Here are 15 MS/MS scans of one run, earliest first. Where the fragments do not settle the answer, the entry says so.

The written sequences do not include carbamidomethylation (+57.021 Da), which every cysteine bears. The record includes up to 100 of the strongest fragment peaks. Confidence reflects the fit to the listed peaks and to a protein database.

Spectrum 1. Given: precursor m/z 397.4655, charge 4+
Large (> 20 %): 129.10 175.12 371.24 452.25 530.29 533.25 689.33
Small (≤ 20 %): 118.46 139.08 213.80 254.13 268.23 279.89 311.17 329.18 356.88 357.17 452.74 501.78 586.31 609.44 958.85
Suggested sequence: AKEAQGVNRFDPVR, 0.90
Molecular formula: C68H111N23O21
Explained intensity: 64%
Backbone bonds with an ion: 6 of 13
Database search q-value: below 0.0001
From protein: Protein AroA(G) (aroA, P39912)
Stretches of unproven order: A1-E3, A4-Q5, N8-D11, P12-V13
Peak assignments: y1 (175.12), b3-H2O (311.17), b3 (329.18), y3 (371.24), y7²⁺ (452.25), y8²⁺ (501.78), y9²⁺ (530.29), internal NRFD (533.25)

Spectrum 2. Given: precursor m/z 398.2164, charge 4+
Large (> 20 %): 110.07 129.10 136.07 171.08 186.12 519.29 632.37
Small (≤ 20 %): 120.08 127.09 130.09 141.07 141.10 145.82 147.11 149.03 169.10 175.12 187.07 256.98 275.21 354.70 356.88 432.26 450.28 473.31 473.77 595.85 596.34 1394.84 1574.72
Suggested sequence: unknown

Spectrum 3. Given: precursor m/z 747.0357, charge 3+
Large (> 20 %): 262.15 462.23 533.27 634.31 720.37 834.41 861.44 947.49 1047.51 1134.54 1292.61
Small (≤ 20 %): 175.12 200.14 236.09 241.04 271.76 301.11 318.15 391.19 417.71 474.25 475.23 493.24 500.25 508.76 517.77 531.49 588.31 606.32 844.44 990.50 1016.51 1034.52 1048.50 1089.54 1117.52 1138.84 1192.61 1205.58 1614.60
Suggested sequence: unknown

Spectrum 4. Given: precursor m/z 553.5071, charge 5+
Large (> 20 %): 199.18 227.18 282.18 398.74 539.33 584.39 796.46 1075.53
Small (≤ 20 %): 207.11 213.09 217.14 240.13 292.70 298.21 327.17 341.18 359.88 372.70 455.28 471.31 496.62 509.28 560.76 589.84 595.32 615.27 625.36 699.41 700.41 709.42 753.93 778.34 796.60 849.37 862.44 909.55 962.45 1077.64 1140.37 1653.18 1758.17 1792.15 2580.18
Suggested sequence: IIAYNKDGEAIASPAATPALPDIARPK, 0.90
Molecular formula: C124H203N33O38
Explained intensity: 83%
Backbone bonds with an ion: 12 of 26
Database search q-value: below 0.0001
From protein: tRNA nuclease WapA (wapA, Q07833)
Stretches of unproven order: Y4-A10, I11-S13, P14-A15, P18-A19, A24-K27
Peak assignments: a2 (199.18), internal PD (213.09), b2 (227.18), internal PAA (240.13), internal PAL (282.18), y5²⁺ (292.70), b3 (298.21), internal ASPA (327.17), internal PAAT (341.18), y10³⁺ (359.88), y7²⁺ (398.74), y8²⁺ (455.28), y4 (471.31), y10²⁺ (539.33), y5 (584.39), y11²⁺ (589.84), y12²⁺ (625.36), y6 (699.41), y14-H2O²⁺ (700.41), y14²⁺ (709.42), y7 (796.46), y8 (909.55), b10 (1075.53), y10 (1077.64)

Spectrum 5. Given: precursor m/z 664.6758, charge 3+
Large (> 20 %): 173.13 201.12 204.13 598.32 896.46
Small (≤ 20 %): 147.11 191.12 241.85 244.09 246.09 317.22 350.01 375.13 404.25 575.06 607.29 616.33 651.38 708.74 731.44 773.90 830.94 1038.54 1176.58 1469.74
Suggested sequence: TVMNELKDCGLDVISIGK, 0.99
Molecular formula: C84H146N22O29S2
Explained intensity: 65%
Backbone bonds with an ion: 9 of 17
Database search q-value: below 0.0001
From protein: Phosphopentomutase (drm, P46353)
Stretches of unproven order: T1-V2, E5-K7, D8-L11, D12-I14
Peak assignments: y1 (147.11), a2 (173.13), b2 (201.12), y2 (204.13), internal NE (244.09), internal MN (246.09), y3 (317.22), internal MNE (375.13), y4 (404.25), y7 (731.44), y14²⁺ (773.90), y15²⁺ (830.94), y16²⁺ (896.46), y11 (1176.58)

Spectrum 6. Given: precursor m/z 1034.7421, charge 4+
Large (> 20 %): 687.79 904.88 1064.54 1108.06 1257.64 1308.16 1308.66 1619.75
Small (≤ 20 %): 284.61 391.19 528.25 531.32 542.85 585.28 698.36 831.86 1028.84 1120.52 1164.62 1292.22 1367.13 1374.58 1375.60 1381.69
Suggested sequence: VGAQNM[+15.9949]HFEESGAFTGEISPVALKDLGVDYCVIGHSER, 0.90
Molecular formula: C179H275N49O60S2
Explained intensity: 85%
Backbone bonds with an ion: 12 of 37
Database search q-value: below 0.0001
From protein: Triosephosphate isomerase (tpiA, P27876)
Stretches of unproven order: V1-A13, G16-E17, P20-K24, D25-D29, Y30-V32, S36-R38
Peak assignments: y3 (391.19), y4 (528.25), y5 (585.28), b13²⁺ (687.79), y6 (698.36), b16-NH3²⁺ (831.86), b17²⁺ (904.88), y19²⁺ (1064.54), y20²⁺ (1108.06), y9 (1120.52), y21²⁺ (1164.62), y23²⁺ (1257.64), y24²⁺ (1308.16), y24²⁺ 13C (1308.66), b13 (1374.58), y25²⁺ (1381.69), y14 (1619.75)

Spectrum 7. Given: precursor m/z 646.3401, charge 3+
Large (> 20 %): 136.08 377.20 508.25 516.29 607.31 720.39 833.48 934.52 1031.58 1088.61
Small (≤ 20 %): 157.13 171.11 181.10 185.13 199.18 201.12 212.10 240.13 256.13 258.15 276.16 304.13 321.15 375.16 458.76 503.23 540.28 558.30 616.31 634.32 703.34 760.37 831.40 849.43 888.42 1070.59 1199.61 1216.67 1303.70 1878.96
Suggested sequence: GAYGTALSGAGPTILVMTEK, 0.99
Molecular formula: C85H141N21O28S
Explained intensity: 88%
Backbone bonds with an ion: 11 of 19
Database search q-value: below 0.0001
From protein: Homoserine kinase (thrB, P04948)
Stretches of unproven order: G1-L7, G9-A10, E19-K20
Peak assignments: imm(Y) (136.08), internal AL-CO (157.13), internal AL (185.13), internal LS (201.12), internal GPT (256.13), y2-H2O (258.15), y2 (276.16), y3 (377.20), y8-H2O²⁺ (458.76), b6-H2O (503.23), y4 (508.25), y9²⁺ (516.29), y5 (607.31), b7-H2O (616.31), b7 (634.32), b8-H2O (703.34), y6 (720.39), b9-H2O (760.37), b10-H2O (831.40), y7 (833.48), b11-H2O (888.42), y8 (934.52), y9 (1031.58), y10-H2O (1070.59), y10 (1088.61), b14-H2O (1199.61), y12 (1216.67), y13 (1303.70)

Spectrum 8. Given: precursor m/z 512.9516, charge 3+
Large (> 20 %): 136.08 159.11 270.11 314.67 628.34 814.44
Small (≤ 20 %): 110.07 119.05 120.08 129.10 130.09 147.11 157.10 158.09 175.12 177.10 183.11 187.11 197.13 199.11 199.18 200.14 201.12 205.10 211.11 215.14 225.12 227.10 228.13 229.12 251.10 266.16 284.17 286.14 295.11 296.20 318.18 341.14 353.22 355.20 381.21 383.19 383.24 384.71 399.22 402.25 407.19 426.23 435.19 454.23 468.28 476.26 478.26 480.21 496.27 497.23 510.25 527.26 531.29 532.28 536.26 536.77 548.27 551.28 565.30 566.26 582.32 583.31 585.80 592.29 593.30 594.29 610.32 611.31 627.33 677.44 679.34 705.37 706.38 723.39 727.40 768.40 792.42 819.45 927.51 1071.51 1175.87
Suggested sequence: LNPGDLISVPENIR, 0.99
Molecular formula: C67H113N19O22
Explained intensity: 67%
Backbone bonds with an ion: 9 of 13
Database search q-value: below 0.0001
From protein: Acireductone dioxygenase (mtnD, O31669)
Stretches of unproven order: L1-N2, P3-D5, N12-I13
Peak assignments: y1-NH3 (158.09), internal SV-CO (159.11), y1 (175.12), internal IS-H2O (183.11), internal SV (187.11), internal VP (197.13), internal PE-CO (199.11), a2 (200.14), internal IS (201.12), b2-NH3 (211.11), internal PE (227.10), b2 (228.13), internal DL (229.12), internal PGD (270.11), internal GDL (286.14), y5²⁺ (314.67), internal PEN (341.14), y6-H2O²⁺ (355.20), internal PGDL (383.19), internal GDLI (399.22), y3 (402.25), internal PENI (454.23), b5-NH3 (480.21), internal PGDLI (496.27), b5 (497.23), y4 (531.29), internal PGDLIS (583.31), b6-NH3 (593.30), b6 (610.32), y5-NH3 (611.31), y5 (628.34), b7-NH3 (706.38), b7 (723.39), y6 (727.40), b8-H2O (792.42), y7 (814.44)

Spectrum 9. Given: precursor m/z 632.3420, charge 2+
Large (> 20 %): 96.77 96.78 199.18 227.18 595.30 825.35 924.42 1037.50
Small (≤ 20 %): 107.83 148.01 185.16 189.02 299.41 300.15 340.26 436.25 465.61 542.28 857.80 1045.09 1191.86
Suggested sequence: ILIVDDAAFMR, 0.90
Molecular formula: C57H94N14O16S
Explained intensity: 73%
Backbone bonds with an ion: 4 of 10
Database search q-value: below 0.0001
From protein: Chemotaxis protein CheY (cheY, P24072)
Stretches of unproven order: A7-R11
Peak assignments: a2 (199.18), b2 (227.18), b3 (340.26), y5 (595.30), y7 (825.35), y8 (924.42), y9 (1037.50)

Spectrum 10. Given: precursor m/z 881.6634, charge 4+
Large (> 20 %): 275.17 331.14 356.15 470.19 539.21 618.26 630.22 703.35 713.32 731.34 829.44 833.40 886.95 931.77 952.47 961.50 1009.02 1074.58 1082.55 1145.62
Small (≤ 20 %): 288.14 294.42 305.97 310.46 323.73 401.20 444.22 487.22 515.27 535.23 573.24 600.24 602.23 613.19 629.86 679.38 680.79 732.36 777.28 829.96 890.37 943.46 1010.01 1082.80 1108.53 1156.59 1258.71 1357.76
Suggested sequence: LATDCGIPEENCFIMDNGEVLALKGDEASVAGK, 0.90
Molecular formula: C148H239N39O54S3
Explained intensity: 84%
Backbone bonds with an ion: 15 of 32
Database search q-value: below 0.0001
From protein: Ribonuclease J1 (rnjA, Q45493)
Stretches of unproven order: L1-D4, C5-G6, P8-C12, N17-E19, G25-V30, A31-K33
Peak assignments: y3 (275.17), internal CGI (331.14), internal PEE (356.15), b4 (401.20), internal PEEN (470.19), b6-H2O (600.24), b6 (618.26), y13²⁺ (629.86), internal PEENC (630.22), y14²⁺ (679.38), a7 (703.35), b7-H2O (713.32), b7 (731.34), internal PEENCF (777.28), y17²⁺ (829.44), y9 (833.40), y18²⁺ (886.95), y26³⁺ (931.77), y19-H2O²⁺ (943.46), y19²⁺ (952.47), y10 (961.50), y20²⁺ (1009.02), y11 (1074.58), y21²⁺ (1082.55), y12 (1145.62), y13 (1258.71), y14 (1357.76)

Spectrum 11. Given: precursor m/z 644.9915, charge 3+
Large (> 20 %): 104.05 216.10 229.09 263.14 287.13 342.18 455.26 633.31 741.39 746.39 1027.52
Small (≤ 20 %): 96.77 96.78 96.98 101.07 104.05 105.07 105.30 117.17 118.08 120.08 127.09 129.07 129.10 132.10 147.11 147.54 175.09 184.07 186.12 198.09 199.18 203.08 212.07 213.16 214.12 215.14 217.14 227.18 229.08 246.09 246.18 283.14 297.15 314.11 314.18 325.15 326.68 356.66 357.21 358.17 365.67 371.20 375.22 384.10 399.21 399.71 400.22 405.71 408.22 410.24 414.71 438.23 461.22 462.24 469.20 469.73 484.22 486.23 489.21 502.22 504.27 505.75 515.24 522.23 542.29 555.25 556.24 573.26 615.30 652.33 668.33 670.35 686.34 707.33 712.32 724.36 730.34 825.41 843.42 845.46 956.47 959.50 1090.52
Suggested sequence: GDKDVNTLMNVLEEEVK, 0.99
Molecular formula: C81H137N21O31S
Explained intensity: 30%
Backbone bonds with an ion: 11 of 16
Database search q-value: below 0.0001
From protein: Tryptophan synthase beta chain (trpB, P07600)
Stretches of unproven order: G1-V5, N6-T7
Peak assignments: imm(M) (104.05), y1-H2O (129.10), y1 (147.11), y2 (246.18), b3-H2O (283.14), b7-H2O²⁺ (356.66), y3-H2O (357.21), b7²⁺ (365.67), y3 (375.22), y7-NH3²⁺ (414.71), y4 (504.27), b5 (515.24), y5-H2O (615.30), y5 (633.31), b7-H2O (712.32), b7 (730.34), y6 (746.39), b8-H2O (825.41), b8 (843.42), y7 (845.46), y8 (959.50)

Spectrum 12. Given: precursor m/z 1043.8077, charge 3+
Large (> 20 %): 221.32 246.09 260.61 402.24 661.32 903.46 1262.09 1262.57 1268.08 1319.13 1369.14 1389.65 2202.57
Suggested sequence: MNM[+15.9949]TINEDALNWYKEELDLESGDQVR, 0.85; alternatively M[+15.9949]NMTINEDALNWYKEELDLESGDQVR, 0.05
Molecular formula: C132H205N35O49S2
Explained intensity: 56%
Backbone bonds with an ion: 7 of 25
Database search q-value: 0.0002
From protein: Pyruvate dehydrogenase inhibitor (pdhI, Q45063)
Stretches of unproven order: M1-N2, T4-I5, N6-K14, E15-D18, L19-E20, S21-D23, Q24-R26
Peak assignments for the first candidate: b2 (246.09), y3 (402.24), y6 (661.32), y8 (903.46), y21²⁺ (1262.09), y23²⁺ (1369.14), y12 (1389.65)

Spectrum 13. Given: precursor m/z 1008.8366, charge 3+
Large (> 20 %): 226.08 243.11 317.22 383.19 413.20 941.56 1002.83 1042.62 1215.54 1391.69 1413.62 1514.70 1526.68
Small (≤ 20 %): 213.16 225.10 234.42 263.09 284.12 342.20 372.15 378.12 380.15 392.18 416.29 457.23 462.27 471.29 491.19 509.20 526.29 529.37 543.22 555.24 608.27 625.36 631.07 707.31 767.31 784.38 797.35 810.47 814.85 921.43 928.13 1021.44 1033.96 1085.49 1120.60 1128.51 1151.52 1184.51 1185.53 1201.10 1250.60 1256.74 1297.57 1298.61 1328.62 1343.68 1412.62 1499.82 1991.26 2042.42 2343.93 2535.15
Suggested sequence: QNPGEVCPAKWEEGGETLTPSLDLVGKI, 0.90
Molecular formula: C132H210N34O45S
Explained intensity: 59%
Backbone bonds with an ion: 9 of 27
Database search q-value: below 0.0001
From protein: Alkyl hydroperoxide reductase C (ahpC, P80239)
Stretches of unproven order: Q1-N2, P3-C7, P8-E13, G14-E16, T17-L18, P20-D23, G26-I28
Peak assignments: internal LV (213.16), b2-H2O (225.10), b2-NH3 (226.08), b2 (243.11), internal PGE (284.12), y3 (317.22), internal LDL (342.20), b4-NH3 (380.15), internal PGEV (383.19), internal PSLD (413.20), y4 (416.29), y9-H2O²⁺ (462.27), y9²⁺ (471.29), b5-NH3 (509.20), internal PSLDL (526.29), y5 (529.37), internal PGEVC (543.22), b6-NH3 (608.27), internal PSLDLV (625.36), b7-H2O (767.31), y26³⁺ (928.13), y9 (941.56), p-H2O³⁺ (1002.83), b19-NH3²⁺ (1033.96), y10 (1042.62), y21²⁺ (1120.60), y12 (1256.74), y26²⁺ (1391.69), y15 (1499.82)

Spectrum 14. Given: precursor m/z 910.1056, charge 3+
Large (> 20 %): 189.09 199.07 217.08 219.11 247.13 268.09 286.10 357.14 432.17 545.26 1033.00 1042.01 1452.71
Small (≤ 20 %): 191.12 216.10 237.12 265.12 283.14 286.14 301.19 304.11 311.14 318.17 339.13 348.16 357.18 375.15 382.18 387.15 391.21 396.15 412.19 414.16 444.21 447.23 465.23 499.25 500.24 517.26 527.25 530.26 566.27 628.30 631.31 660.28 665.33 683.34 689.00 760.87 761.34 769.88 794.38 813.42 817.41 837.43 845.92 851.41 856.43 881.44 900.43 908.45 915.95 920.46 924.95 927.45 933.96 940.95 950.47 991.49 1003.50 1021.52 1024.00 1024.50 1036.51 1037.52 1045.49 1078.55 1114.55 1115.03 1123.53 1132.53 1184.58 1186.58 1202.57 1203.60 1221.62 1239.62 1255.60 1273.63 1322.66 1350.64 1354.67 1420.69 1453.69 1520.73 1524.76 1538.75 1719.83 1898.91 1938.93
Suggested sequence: DTSAGIDTTSIFSRPSYVTTYFAVE, 0.99
Molecular formula: C122H182N28O43
Explained intensity: 63%
Backbone bonds with an ion: 14 of 24
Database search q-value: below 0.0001
From protein: Heme-degrading monooxygenase HmoB (hmoB, P38049)
Stretches of unproven order: D1-T2, S10-R14, P15-Y17, V24-E25
Peak assignments: a2 (189.09), internal FA-CO (191.12), b2-H2O (199.07), internal SAG (216.10), b2 (217.08), internal FA (219.11), internal TY-CO (237.12), y2 (247.13), internal TY (265.12), internal YF-CO (283.14), b3-H2O (286.10), b3 (304.11), internal YF (311.14), y3 (318.17), internal PSY (348.16), b4-H2O (357.14), internal AGID (357.18), b4 (375.15), internal YFA (382.18), internal FSR (391.21), internal TYF (412.19), b5-H2O (414.16), b5 (432.17), y4-H2O (447.23), y4 (465.23), a6 (517.26), b6-H2O (527.25), b6 (545.26), y5 (628.30), b7 (660.28), y15-H2O²⁺ (881.44), b17²⁺ (900.43), y16-H2O²⁺ (924.95), y16²⁺ (933.96), b18-H2O²⁺ (940.95), b19-H2O²⁺ (991.49), b20-H2O²⁺ (1042.01), b21-H2O²⁺ (1123.53), b21²⁺ (1132.53), b14 (1452.71), b18 (1898.91)

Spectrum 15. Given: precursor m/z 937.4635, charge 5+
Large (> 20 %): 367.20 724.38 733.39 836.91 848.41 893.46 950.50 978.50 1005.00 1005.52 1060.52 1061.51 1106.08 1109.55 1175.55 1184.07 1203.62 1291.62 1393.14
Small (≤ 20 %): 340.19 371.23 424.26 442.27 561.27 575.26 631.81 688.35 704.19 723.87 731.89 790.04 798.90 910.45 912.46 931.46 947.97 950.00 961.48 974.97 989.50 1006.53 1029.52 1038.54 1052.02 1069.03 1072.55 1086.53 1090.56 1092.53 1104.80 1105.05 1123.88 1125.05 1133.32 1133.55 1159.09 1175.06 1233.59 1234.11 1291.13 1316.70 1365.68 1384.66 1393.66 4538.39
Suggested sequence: unidentified

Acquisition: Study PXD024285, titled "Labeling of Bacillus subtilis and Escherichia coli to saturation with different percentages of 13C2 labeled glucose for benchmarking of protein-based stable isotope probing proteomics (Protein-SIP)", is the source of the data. Species listed for the study: Escherichia coli and Bacillus subtilis subsp. subtilis 6051-HGW. Experimental condition: strain: ATCC 6051; material: cells; medium: Bacillus minimal medium with glucose; treatment: glucose-2-13C labeling; dose: 0% 13C2 glucose (natural abundance). Proteins were subjected to digestion with trypsin. The instrument in this experiment was Q Exactive Plus; ions were fragmented by HCD.